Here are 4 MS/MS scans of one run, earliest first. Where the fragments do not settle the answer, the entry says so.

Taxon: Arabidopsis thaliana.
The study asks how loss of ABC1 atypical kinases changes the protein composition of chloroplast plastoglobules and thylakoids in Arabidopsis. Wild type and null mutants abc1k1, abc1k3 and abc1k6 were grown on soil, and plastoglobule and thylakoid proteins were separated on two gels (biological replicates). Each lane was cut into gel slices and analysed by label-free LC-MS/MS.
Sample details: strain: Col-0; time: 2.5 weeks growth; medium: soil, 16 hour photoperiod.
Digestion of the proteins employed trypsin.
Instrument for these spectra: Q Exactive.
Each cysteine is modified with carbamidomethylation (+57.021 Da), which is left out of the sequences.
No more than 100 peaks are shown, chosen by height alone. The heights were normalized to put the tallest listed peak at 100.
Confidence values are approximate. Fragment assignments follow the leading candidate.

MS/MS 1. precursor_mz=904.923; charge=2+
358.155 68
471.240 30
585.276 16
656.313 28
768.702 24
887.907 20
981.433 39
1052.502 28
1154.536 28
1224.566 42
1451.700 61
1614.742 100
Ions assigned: 981.433 = y8, 1224.566 = y11, 1451.700 = y13, 1614.742 = y14, 358.155 = b3, 471.240 = b4, 585.276 = b5, 656.313 = b6
Candidates, best first:
* GHYLNATAGTCE(+14.02)EMIK (confidence 10%)
* GHYLNATAGTCE(+14.02)EMLK (confidence 10%)
* GHYLNATAGTCEE(+14.02)MIK (confidence 10%)
* anything else (confidence 70%)

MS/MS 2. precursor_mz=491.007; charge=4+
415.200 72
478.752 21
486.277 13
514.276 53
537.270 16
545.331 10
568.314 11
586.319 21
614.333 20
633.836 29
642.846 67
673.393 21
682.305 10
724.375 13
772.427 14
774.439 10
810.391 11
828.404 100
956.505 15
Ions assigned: 537.270 = y4, 828.404 = y7, 956.505 = y8, 478.752 = y8++, 614.333 = y11++, 642.846 = y12++, 724.375 = y13++, 415.200 = b4, 514.276 = b5, 810.391 = y7-H2O, 633.836 = y12-H2O++, 486.277 = a5
Candidates, best first:
* P(+15.99)GIMVYGGTIKPGHFQDK (confidence 65%)
* PGIM(+15.99)VYGGTIKPGHFQDK (confidence 25%)

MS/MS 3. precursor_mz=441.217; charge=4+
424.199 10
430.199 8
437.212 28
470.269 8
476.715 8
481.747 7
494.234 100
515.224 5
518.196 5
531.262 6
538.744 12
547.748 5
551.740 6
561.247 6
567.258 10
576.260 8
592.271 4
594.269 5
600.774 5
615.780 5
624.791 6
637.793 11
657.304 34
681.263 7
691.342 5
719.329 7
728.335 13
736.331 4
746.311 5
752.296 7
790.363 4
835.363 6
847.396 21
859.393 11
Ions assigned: 518.196 = y4, 681.263 = y5, 752.296 = y6, 476.715 = y8++, 547.748 = y10++, 470.269 = b4, 424.199 = y7-H2O++, 538.744 = y10-H2O++, 637.793 = y12-H2O++
Candidates, best first:
* IINEPTAASLAYGFDR with an aluminium ion in place of three protons (+23.958 Da) (unlocalised) (confidence 40%)
* anything else (confidence 60%)

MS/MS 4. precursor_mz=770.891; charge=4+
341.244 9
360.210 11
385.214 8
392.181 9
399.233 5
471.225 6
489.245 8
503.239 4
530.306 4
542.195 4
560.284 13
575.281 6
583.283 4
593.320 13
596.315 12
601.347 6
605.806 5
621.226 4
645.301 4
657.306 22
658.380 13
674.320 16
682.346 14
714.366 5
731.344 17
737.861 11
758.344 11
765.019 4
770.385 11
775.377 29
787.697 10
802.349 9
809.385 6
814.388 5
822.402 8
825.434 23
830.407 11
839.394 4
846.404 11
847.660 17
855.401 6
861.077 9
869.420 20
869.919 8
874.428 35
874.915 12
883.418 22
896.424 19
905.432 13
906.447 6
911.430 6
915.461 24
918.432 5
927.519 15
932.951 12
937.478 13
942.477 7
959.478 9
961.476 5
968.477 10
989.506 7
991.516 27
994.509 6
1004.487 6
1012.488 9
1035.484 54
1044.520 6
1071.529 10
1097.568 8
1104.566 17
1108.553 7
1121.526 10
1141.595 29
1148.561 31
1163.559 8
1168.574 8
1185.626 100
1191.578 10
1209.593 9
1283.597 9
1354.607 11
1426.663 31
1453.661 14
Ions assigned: 489.245 = y4, 560.284 = y5, 674.320 = y6, 775.377 = y7, 874.428 = y8, 1185.626 = y11, 593.320 = y11++, 1012.488 = y20++, 1163.559 = y23++, 942.477 = y28+++, 961.476 = y29+++, 994.509 = y30+++, 471.225 = y4-H2O, 657.306 = y6-NH3, 758.344 = y7-NH3, 1071.529 = y10-NH3, 1168.574 = y11-NH3, 883.418 = y17-NH3++, 918.432 = y18-H2O++, 968.477 = y19-NH3++, 385.214 = int VGID
Candidates, best first:
* VVGIDLGTTNSAVAAMEGGKPTIVTNAEGQR with an aluminium ion in place of three protons (+23.958 Da); the site is not settled (confidence 40%)
* anything else (confidence 60%)